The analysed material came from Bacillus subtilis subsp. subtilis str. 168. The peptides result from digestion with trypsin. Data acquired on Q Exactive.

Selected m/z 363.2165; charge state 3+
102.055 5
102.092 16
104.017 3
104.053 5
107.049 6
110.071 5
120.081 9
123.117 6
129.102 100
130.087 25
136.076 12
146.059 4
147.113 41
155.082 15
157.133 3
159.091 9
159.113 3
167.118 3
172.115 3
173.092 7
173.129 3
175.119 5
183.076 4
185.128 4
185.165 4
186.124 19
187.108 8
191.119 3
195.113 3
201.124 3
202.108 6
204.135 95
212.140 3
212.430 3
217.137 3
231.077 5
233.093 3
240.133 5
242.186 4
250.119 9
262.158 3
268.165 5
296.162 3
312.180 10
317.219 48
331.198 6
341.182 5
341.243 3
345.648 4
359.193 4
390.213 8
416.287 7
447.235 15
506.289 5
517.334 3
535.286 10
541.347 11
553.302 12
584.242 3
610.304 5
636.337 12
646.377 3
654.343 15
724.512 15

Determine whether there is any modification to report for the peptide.
No, none.

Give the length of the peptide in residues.
Residue count: 10.

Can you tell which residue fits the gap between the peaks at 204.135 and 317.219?
The residue mass of leucine or isoleucine (L/I) is 113.084, which matches the gap of 113.084.

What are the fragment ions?
y1-H2O (129.10), y2 (204.14), y3 (317.22), y1 (147.11), y1-NH3 (130.09), y2-H2O (186.12), b6-H2O (654.34), b5-H2O (553.30), y2-NH3 (187.11), y4 (416.29), a2 (173.09), int. KET-H2O (341.18), a1 (102.06), int. KET (359.19), int. IK (242.19), b2-H2O (183.08), int. AI (185.13), int. AI-CO (157.13), int. TV-CO (173.13), y6 (646.38), y5 (517.33), b3-H2O (296.16), int. TV (201.12), y3²⁺ (159.11)

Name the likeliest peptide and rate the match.
EAIKETVIGK, probability 0.99

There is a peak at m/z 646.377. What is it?
The ion y6 accounts for m/z 646.377: the last 6 residues (ETVIGK), charge 1+.

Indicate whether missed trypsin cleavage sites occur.
1 skipped, after K4.

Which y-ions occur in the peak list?
y1, y2, y3, y4, y5 and y6.

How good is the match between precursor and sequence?
Taking 363.2168 as the calculated m/z, the error equals -0.7 ppm.